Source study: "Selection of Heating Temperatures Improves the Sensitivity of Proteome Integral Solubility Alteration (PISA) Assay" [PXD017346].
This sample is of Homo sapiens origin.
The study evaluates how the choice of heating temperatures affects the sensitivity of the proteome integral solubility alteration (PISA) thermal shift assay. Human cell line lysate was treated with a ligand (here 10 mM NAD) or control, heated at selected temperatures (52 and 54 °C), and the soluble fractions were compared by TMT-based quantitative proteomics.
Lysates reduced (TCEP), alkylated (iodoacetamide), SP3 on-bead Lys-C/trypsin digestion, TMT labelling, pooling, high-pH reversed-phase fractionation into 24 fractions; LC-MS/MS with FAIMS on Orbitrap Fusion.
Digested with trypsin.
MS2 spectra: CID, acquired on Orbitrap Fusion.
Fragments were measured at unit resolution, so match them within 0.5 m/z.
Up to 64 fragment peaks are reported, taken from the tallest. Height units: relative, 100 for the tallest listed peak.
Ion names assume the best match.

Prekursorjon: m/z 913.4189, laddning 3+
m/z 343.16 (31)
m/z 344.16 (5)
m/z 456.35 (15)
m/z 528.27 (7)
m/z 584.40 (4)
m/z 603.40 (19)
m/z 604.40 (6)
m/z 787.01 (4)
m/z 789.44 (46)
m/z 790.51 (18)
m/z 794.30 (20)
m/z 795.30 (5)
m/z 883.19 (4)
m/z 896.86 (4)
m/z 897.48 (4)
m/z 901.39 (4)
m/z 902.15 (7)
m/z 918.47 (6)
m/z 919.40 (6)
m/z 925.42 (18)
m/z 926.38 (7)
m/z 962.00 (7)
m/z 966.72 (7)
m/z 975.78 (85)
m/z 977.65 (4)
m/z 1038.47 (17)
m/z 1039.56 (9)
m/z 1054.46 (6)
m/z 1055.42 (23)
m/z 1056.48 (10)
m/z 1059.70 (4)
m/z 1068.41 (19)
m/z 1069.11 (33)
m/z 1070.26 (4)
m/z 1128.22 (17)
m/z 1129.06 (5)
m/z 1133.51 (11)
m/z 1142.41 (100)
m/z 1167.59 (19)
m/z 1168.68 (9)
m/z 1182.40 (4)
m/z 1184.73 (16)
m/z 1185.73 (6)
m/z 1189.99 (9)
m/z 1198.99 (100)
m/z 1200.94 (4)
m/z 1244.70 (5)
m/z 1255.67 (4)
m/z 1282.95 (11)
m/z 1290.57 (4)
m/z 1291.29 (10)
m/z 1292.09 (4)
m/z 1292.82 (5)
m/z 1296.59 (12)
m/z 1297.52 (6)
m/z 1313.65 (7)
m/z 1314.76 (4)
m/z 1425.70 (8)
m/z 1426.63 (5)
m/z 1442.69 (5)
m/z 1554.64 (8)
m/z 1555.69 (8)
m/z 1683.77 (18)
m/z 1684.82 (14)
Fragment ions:
mz,ion
343.16,y3
456.35,y4
528.27,y8++
603.40,y5
604.40,y5 isotope
789.44,y6
790.51,y6 isotope
794.30,b4
795.30,b4 isotope
897.48,a5
918.47,y7
925.42,b5
926.38,b5 isotope
975.78,b13++
1038.47,b6
1039.56,b6 isotope
1055.42,y8
1056.48,y8 isotope
1068.41,b14++
1142.41,b15++
1167.59,b7
1168.68,b7 isotope
1184.73,y9
1185.73,y9 isotope
1189.99,b16-NH3++ or b16-H2O++
1198.99,b16++
1282.95,b18++
1296.59,b8
1297.52,b8 isotope
1313.65,y10
1314.76,y10 isotope
1425.70,b9
1426.63,b9 isotope
1442.69,y11
1554.64,b10
1555.69,b10 isotope
1683.77,b11 or y13-NH3
Peptide: (tmt)-C(cam)FQEMLEEEEEHEWFIPAR (confidence 0.99)
Precursor error: -0.2 ppm; Matched intensity: 79%; Bond coverage: 14 of 18; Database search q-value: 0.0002; Precursor neutral mass: 2737.235 Da